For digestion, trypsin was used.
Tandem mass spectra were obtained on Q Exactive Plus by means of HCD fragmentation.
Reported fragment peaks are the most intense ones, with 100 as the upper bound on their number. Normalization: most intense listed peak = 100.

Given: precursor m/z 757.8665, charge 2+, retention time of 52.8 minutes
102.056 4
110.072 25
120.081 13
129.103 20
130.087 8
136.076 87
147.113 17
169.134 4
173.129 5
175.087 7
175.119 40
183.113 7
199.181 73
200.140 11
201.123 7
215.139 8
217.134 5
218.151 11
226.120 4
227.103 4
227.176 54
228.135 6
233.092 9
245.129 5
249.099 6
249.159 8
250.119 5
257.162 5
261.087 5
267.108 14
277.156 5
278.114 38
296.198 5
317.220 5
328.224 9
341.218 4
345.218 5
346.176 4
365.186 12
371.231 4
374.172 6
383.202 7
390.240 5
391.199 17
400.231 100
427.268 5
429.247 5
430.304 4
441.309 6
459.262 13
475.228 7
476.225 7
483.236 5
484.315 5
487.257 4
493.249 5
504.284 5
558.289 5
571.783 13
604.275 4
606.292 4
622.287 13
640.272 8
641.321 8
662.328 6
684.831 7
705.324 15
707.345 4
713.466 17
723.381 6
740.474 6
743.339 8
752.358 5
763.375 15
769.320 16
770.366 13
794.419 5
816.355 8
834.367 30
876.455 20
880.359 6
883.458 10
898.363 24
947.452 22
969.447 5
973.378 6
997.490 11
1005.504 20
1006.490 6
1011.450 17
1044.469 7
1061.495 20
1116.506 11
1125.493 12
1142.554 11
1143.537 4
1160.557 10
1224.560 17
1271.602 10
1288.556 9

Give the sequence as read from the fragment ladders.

Taking the precursor at m/z 757.8665 with its charge of 2+, we get a neutral mass of 1513.718 Da.

y ions in order from the C-terminus, measured from water plus a proton (19.018):
y1 147.113: +128.095 = K
y2 218.151: +71.038 = A
y3 365.186: +147.035 = M(+15.99)
y4 493.249: +128.063 = Q
y5 622.287: +129.038 = E
y6 769.320: +147.033 = M(+15.99)
y7 898.363: +129.043 = E
y8 1011.450: +113.087 = L/I
y9 1125.493: +114.043 = N
y10 1288.556: +163.063 = Y
From the end of the y ladder to the whole peptide (MH+): 226.17 = tentatively L/I + L/I

Reading from the N-terminal end, the b series starts at a proton (1.007):
b2 227.176: +226.169 = tentatively L/I + L/I
b3 390.240: +163.064 = Y
b4 504.284: +114.044 = N

Putting the steps together: [226.169 Da]YNLEM(+15.99)EQM(+15.99)AK. This is not a full sequence. L = Leu or Ile.

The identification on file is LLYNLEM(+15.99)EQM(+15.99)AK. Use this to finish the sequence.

226.169 Da is LL, whose residues add up to 226.168.
Whole peptide: calculated 1513.716 Da, measured 1513.718.

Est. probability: 99%
Fragment matches:
| m/z | ion |
|---|---|
| 102.056 | Imm-E |
| 129.103 | y1-H2O |
| 130.087 | y1-NH3 |
| 136.076 | Imm-Y |
| 147.113 | y1 |
| 199.181 | a2 |
| 200.140 | y2-H2O |
| 201.123 | y2-NH3 |
| 218.151 | y2 |
| 227.176 | b2 |
| 365.186 | y3 |
| 390.240 | b3 |
| 391.199 | internal LYN |
| 429.247 | y4-CH4SO |
| 487.257 | b4-NH3 |
| 493.249 | y4 |
| 504.284 | b4 |
| 558.289 | y5-CH4SO |
| 604.275 | y5-H2O |
| 622.287 | y5 |
| 705.324 | y6-CH4SO |
| 769.320 | y6 |
| 834.367 | y7-CH4SO |
| 880.359 | y7-H2O |
| 898.363 | y7 |
| 947.452 | y8-CH4SO |
| 1011.450 | y8 |
| 1061.495 | y9-CH4SO |
| 1125.493 | y9 |
| 1224.560 | y10-CH4SO |
| 1288.556 | y10 |